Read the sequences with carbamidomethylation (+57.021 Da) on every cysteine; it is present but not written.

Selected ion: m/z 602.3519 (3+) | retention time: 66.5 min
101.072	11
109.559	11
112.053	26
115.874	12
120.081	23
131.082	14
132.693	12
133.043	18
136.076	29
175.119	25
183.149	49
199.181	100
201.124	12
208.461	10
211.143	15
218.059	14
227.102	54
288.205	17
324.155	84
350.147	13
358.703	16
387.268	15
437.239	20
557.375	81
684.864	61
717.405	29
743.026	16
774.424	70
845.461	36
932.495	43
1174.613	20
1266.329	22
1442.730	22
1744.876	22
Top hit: LIPLPPEISAGCGLVLR - 99%
Modified residues: only the fixed ones
Chemical formula: C82H141N21O22S
Calculated monoisotopic mass: 1804.0281 Da
Error: +3.2 ppm
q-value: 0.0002
Residues whose order the peaks leave open: L1-L4, E7-I8, G13-L14
Fragment matches: 133.043 Imm-C(cam) | 175.119 y1+ | 183.149 int. IP-CO | 199.181 a2+ | 201.124 int. IS | 211.143 int. IP | 218.059 int. GC | 227.102 int. PE | 288.205 y2+ | 324.155 int. PPE | 387.268 y3+ | 437.239 int. LPPE | 557.375 y5+ | 684.864 y13++ | 717.405 y6+ | 774.424 y7+ | 845.461 y8+ | 932.495 y9+ | 1174.613 y11+

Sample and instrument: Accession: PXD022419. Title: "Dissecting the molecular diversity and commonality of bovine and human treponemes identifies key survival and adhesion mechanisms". Sample details: organism: Treponema pedis; material: cell pellet. Proteins were digested with trypsin. Analysis was carried out on Q Exactive.